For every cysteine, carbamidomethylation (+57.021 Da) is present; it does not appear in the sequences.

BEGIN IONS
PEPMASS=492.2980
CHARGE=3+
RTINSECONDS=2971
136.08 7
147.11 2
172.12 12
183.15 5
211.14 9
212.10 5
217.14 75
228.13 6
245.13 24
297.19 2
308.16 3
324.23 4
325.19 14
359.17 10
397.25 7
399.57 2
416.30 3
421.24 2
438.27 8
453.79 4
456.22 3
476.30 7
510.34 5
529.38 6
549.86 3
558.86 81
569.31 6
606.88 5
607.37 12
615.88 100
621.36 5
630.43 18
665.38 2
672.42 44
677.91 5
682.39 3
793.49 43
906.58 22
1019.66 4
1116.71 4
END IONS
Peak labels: Y immonium = 136.08, y1 = 147.11, int(PL-CO) = 183.15, int(PL) = 211.14, int(NP) = 212.10, a2 = 217.14, int(LN) = 228.13, b2 = 245.13, int(PLI) = 324.23, int(LNP) = 325.19, b3 = 359.17, y6++ = 397.25, y3 = 416.30, int(LNPL) = 438.27, y7++ = 453.79, b4 = 456.22, y8++ = 510.34, y4 = 529.38, y9-H2O++ = 549.86, y9++ = 558.86, b5 = 569.31, y10-H2O++ = 606.88, y10-NH3++ = 607.37, y10++ = 615.88, y5 = 630.43, y11++ = 672.42, b6 = 682.39, y6 = 793.49, y7 = 906.58, y8 = 1019.66, y9 = 1116.71
Proposed peptides:
1) MLNPLIYTLRIK | 99%
Elemental formula: C69H119N17O16S | Precursor mass error: -1.3 ppm | Measured neutral mass: 1473.872 Da

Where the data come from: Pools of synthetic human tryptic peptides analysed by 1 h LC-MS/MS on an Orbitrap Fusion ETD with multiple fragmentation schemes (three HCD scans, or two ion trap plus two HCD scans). Sample conditions: run type: standard. Fragmentation type: HCD. Source: synthetic peptides.